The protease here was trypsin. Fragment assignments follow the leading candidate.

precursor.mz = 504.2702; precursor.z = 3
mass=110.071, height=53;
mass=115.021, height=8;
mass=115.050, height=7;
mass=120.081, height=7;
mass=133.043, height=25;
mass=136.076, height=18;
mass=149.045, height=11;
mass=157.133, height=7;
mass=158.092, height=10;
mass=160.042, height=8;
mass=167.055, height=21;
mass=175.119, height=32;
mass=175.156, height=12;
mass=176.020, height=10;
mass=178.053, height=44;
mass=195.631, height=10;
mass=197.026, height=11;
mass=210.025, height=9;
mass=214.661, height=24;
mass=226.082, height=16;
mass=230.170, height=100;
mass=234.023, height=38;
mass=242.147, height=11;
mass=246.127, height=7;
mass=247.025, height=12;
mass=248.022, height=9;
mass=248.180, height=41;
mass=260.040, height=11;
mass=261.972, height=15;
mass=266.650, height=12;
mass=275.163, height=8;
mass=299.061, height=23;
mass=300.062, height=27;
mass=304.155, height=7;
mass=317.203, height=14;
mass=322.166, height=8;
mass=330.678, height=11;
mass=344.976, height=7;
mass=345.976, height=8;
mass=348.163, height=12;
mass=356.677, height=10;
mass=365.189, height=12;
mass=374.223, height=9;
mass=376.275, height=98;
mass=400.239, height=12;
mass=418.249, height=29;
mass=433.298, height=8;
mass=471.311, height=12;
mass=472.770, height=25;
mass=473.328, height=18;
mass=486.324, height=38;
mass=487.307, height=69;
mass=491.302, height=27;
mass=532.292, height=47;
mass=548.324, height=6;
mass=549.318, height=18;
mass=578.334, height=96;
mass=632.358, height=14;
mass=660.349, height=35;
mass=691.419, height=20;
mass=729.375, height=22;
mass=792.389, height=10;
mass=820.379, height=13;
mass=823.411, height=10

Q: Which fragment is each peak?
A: [(133.04, "imm C(cam)"), (230.17, "cleaved tag"), (317.20, "b(1)"), (365.19, "y(7)+++"), (376.28, "y(1)"), (400.24, "b(2)-H2O"), (418.25, "b(2)"), (491.30, "y(2)"), (532.29, "b(3)"), (578.33, "y(3)"), (632.36, "a(4)"), (660.35, "b(4)"), (691.42, "y(4)"), (792.39, "a(5)"), (820.38, "b(5)")]

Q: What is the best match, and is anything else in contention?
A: [+229.1629]-STNQC[+57.0215]LSDK[+229.1629]
Estimated probability: 0.99
Not ruled out: -